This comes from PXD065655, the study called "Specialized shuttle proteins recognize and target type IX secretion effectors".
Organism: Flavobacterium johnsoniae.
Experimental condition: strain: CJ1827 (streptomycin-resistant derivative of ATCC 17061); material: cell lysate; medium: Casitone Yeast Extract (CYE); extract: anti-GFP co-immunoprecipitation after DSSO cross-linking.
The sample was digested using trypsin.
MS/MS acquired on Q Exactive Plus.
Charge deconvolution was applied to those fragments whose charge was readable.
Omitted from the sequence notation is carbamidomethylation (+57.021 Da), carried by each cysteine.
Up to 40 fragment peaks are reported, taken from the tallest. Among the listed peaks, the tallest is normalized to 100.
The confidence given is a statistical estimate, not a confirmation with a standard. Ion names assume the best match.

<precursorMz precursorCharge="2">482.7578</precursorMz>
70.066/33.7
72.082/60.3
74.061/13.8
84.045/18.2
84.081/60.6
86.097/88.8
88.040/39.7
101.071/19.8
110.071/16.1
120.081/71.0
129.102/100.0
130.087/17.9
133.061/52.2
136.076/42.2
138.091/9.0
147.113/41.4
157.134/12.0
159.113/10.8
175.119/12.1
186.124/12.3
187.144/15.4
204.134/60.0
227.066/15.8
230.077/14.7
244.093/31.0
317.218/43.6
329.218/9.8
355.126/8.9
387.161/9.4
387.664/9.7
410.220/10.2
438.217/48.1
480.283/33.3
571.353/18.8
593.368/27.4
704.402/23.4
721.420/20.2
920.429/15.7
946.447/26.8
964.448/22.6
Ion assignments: immonium Q-NH3 (84.045), immonium K-NH3 (84.081), immonium L/I (86.097), a1 (88.040), immonium Q (101.071), y1-H2O (129.102), y1-NH3 (130.087), immonium Y (136.076), y1 (147.113), y2-H2O (186.124), y2 (204.134), b2-NH3 (227.066), b2 (244.093), y3 (317.218), b3-NH3 (355.126), y4 (480.283), y5 (593.368), y6-NH3 (704.402), y6 (721.420)
Candidates:
1) DQQLYLGK (confidence 99%)
Modified residues: none
Formula: C43H69N11O14
Calculated mass: 963.5025 Da
Error: -1.6 ppm
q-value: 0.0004
Protein: Aspartyl protease (Fjoh_4024, A5FCP0)
Protein positions: 361-368
Organism: Flavobacterium johnsoniae